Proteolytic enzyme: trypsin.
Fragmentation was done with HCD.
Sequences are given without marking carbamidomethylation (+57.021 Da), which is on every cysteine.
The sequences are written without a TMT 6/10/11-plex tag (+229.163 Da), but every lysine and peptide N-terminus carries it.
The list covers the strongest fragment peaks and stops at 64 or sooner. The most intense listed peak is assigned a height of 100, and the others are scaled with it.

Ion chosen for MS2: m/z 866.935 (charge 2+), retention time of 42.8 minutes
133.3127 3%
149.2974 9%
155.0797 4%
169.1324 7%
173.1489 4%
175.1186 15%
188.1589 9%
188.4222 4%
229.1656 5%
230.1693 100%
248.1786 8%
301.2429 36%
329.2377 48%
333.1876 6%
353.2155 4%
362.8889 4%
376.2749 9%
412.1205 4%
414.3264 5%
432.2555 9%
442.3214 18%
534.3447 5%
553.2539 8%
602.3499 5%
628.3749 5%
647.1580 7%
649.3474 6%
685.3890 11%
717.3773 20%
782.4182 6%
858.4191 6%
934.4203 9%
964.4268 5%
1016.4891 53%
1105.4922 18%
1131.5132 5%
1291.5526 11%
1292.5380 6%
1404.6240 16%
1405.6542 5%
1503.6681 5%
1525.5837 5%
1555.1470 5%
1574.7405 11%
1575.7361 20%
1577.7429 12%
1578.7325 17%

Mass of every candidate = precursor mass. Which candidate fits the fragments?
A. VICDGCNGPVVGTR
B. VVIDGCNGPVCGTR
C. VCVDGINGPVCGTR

VICDGCNGPVVGTR, listed as A. Ion matches (b and y): 15 for A, 4 for B and 4 for C.

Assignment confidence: 99%
Labelled peaks: 175.1186 y1+; 333.1876 y3+; 432.2555 y4+; 628.3749 y6+; 685.3890 y7+; 1016.4891 y10+; 1131.5132 y11+; 1291.5526 y12+; 1404.6240 y13+; 329.2377 b1+; 442.3214 b2+; 602.3499 b3+; 717.3773 b4+; 934.4203 b6+; 1105.4922 b8+; 782.4182 y8-NH3+; 301.2429 a1+; 414.3264 a2+; 858.4191 precursor-NH3++; 155.0797 int(GP); 353.2155 int(GPVV); 230.1693 cleaved tag